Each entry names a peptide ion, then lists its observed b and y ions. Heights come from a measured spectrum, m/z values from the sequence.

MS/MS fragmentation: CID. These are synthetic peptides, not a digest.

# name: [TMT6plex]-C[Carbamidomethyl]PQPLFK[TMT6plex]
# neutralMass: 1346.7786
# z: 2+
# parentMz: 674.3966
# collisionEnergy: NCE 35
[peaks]
972.52 (0.080) "b6"
958.59 (1.000) "y6"
861.54 (0.020) "y5"
825.45 (0.080) "b5"
733.48 (0.630) "y4"
636.43 (0.030) "y3"
615.31 (0.260) "b3"
523.34 (0.150) "y2"
487.25 (0.010) "b2"
479.80 (0.010) "y6^2"
390.20 (0.580) "b1"
376.28 (0.130) "y1"

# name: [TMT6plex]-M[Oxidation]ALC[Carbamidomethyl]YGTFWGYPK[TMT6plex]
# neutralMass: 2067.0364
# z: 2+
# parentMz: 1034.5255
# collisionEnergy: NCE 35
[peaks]
1692.78 (0.070) "b12"
1691.85 (0.090) "y12"
1620.81 (0.070) "y11"
1595.72 (0.300) "b11"
1507.72 (0.190) "y10"
1432.66 (0.090) "b10"
1375.64 (0.130) "b9"
1347.69 (0.190) "y9"
1189.56 (0.150) "b8"
1184.63 (0.250) "y8"
1127.61 (0.100) "y7"
1042.49 (0.040) "b7"
1026.56 (0.020) "y6"
941.44 (0.050) "b6"
884.42 (0.090) "b5"
879.49 (0.350) "y5"
721.36 (0.070) "b4"
693.41 (0.400) "y4"
636.39 (0.110) "y3"
561.33 (0.080) "b3"
473.33 (1.000) "y2"
448.24 (0.030) "b2"
377.21 (0.050) "b1"
376.28 (0.100) "y1"

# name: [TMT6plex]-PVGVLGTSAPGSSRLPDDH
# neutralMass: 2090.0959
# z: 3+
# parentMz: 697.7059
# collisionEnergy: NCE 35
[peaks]
1238.58 (0.070) "y12"
1165.68 (0.020) "b11"
1151.54 (0.050) "y11"
1080.51 (0.780) "y10"
1011.60 (0.340) "b9"
983.45 (0.110) "y9"
968.52 (0.920) "b18^2"
940.57 (0.120) "b8"
926.43 (0.170) "y8"
911.01 (1.000) "b17^2"
882.95 (0.050) "y18^2"
853.53 (0.140) "b7"
839.40 (0.060) "y7"
833.41 (0.030) "y17^2"
804.90 (0.460) "y16^2"
755.37 (0.040) "y15^2"
752.37 (0.260) "y6"
748.43 (0.200) "b14^2"
670.32 (0.180) "y13^2"
619.79 (0.070) "y12^2"
596.27 (0.090) "y5"
582.38 (0.790) "b4"
576.28 (0.190) "y11^2"
540.76 (1.000) "y10^2"
492.23 (0.040) "y9^2"
483.31 (0.280) "b3"
463.72 (0.020) "y8^2"
426.29 (0.050) "b2"
420.20 (0.020) "y7^2"
386.13 (0.020) "y3"
376.69 (0.190) "y6^2"
271.10 (0.160) "y2"
242.10 (0.010) "y4^2"

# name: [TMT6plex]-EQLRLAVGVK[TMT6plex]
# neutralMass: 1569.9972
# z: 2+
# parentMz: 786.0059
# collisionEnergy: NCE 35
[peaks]
1212.80 (0.090) "y9"
1195.74 (0.500) "b9"
1096.67 (0.090) "b8"
1084.74 (0.050) "y8"
1039.65 (0.210) "b7"
971.66 (0.100) "y7"
940.58 (0.120) "b6"
869.54 (0.040) "b5"
815.56 (0.270) "y6"
756.46 (0.440) "b4"
702.47 (0.160) "y5"
631.43 (0.200) "y4"
606.90 (1.000) "y9^2"
600.36 (0.090) "b3"
598.37 (0.230) "b9^2"
548.84 (0.060) "b8^2"
542.87 (0.120) "y8^2"
532.37 (0.470) "y3"
487.27 (0.090) "b2"
486.33 (0.030) "y7^2"
475.34 (0.090) "y2"
470.79 (0.020) "b6^2"
376.28 (0.500) "y1"
359.21 (0.110) "b1"

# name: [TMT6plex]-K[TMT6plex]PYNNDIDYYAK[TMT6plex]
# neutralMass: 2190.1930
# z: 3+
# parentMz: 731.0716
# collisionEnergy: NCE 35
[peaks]
1604.78 (0.020) "y11"
1230.62 (0.010) "y8"
1190.66 (0.010) "b6"
1116.58 (0.020) "y7"
1001.55 (0.170) "y6"
961.59 (0.010) "b4"
908.47 (0.060) "b11^2"
888.47 (0.230) "y5"
872.95 (0.140) "b10^2"
802.89 (0.040) "y11^2"
791.42 (0.280) "b9^2"
773.44 (0.330) "y4"
709.89 (0.890) "b8^2"
652.37 (0.170) "b7^2"
610.38 (0.200) "y3"
595.83 (1.000) "b6^2"
587.43 (0.210) "b1"
538.32 (0.050) "b5^2"
481.30 (0.030) "b4^2"
447.31 (0.180) "y2"
424.28 (0.020) "b3^2"
376.28 (0.080) "y1"
294.22 (0.020) "b1^2"

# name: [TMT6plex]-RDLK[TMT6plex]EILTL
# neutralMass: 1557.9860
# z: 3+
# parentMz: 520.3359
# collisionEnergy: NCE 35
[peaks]
1058.70 (0.083) "y7"
714.45 (0.222) "b8^2"
663.93 (1.000) "b7^2"
614.38 (0.028) "b3"
607.39 (0.583) "b6^2"
550.85 (0.444) "b5^2"
529.85 (0.056) "y7^2"
501.30 (0.111) "b2"
486.32 (0.111) "b4^2"
386.27 (0.028) "b1"
251.15 (0.305) "b2^2"
233.15 (0.194) "y2"
193.64 (0.056) "b1^2"

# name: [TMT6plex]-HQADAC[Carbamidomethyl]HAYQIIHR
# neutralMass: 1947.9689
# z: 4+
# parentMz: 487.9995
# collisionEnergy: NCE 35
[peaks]
912.42 (0.030) "b6"
900.51 (0.060) "y7"
829.47 (0.210) "y6"
819.41 (0.100) "b12^2"
791.88 (0.010) "y13^2"
762.86 (0.240) "b11^2"
752.39 (0.010) "b5"
727.85 (0.360) "y12^2"
706.32 (0.660) "b10^2"
692.33 (0.790) "y11^2"
681.35 (0.100) "b4"
666.40 (0.380) "y5"
642.29 (0.250) "b9^2"
634.82 (0.230) "y10^2"
599.30 (0.110) "y9^2"
592.29 (0.270) "b13^3"
566.32 (0.110) "b3"
560.76 (0.500) "b8^2"
546.61 (0.020) "b12^3"
538.35 (0.470) "y4"
528.26 (0.120) "y13^3"
525.24 (0.290) "b7^2"
519.29 (0.100) "y8^2"
508.91 (0.070) "b11^3"
495.29 (0.050) "b2"
471.22 (1.000) "b10^3"
461.89 (0.370) "y11^3"
456.71 (0.170) "b6^2"
450.76 (0.380) "y7^2"
428.53 (0.490) "b9^3"
425.26 (0.530) "y3"
423.55 (0.140) "y10^3"
415.24 (0.210) "y6^2"
399.87 (0.010) "y9^3"
376.70 (0.120) "b5^2"
374.18 (0.720) "b8^3"
367.23 (0.540) "b1"
350.50 (0.480) "b7^3"
346.53 (0.060) "y8^3"
341.18 (0.690) "b4^2"
333.71 (0.030) "y5^2"
312.18 (0.220) "y2"
283.67 (0.270) "b3^2"
277.16 (0.020) "y6^3"
269.68 (0.100) "y4^2"
248.15 (0.600) "b2^2"
213.13 (0.030) "y3^2"
184.12 (0.040) "b1^2"
175.12 (0.140) "y1"

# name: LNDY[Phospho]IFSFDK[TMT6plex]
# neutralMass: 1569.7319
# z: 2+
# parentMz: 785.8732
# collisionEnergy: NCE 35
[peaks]
1343.61 (0.060) "y8"
1228.59 (0.080) "y7"
1195.47 (0.120) "b9"
1080.44 (0.150) "b8"
985.56 (0.260) "y6"
933.38 (0.110) "b7"
872.47 (1.000) "y5"
846.34 (0.240) "b6"
729.33 (0.090) "y9^2"
725.40 (0.970) "y4"
699.27 (0.340) "b5"
672.31 (0.150) "y8^2"
638.37 (0.480) "y3"
614.80 (0.030) "y7^2"
586.19 (0.330) "b4"
491.30 (0.600) "y2"
376.28 (0.460) "y1"
343.16 (0.060) "b3"

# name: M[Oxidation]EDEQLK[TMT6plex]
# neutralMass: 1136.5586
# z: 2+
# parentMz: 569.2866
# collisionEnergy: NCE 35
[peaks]
990.53 (0.010) "y6"
861.49 (0.260) "y5"
762.30 (0.420) "b6"
746.46 (0.160) "y4"
649.21 (0.230) "b5"
617.42 (0.310) "y3"
521.15 (0.220) "b4"
495.77 (0.010) "y6^2"
489.36 (0.530) "y2"
392.11 (0.120) "b3"
376.28 (1.000) "y1"
373.73 (0.040) "y4^2"
277.09 (0.080) "b2"